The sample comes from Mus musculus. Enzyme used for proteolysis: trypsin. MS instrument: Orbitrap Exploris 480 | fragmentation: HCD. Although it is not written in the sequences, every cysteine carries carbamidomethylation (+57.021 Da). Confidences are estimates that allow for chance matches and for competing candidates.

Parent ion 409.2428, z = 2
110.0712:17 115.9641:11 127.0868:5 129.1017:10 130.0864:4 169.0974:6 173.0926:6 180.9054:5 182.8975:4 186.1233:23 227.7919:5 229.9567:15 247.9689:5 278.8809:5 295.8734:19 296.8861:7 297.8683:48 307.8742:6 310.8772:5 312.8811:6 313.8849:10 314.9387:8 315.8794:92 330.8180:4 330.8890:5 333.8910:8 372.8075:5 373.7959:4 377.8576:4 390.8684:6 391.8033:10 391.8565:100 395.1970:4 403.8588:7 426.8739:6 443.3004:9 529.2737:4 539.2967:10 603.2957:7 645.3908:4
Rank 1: ATTTPAKK (fairly high, 90%)
Mods: none
Formula: C35H64N10O12
Calculated mass: 816.4705 Da
Mass error: +0.6 ppm
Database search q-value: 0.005
Protein's organism: Mus musculus
Ions assigned: y1-H2O = 129.10, y1-NH3 = 130.09, b2 = 173.09, y4 = 443.30, y6 = 645.39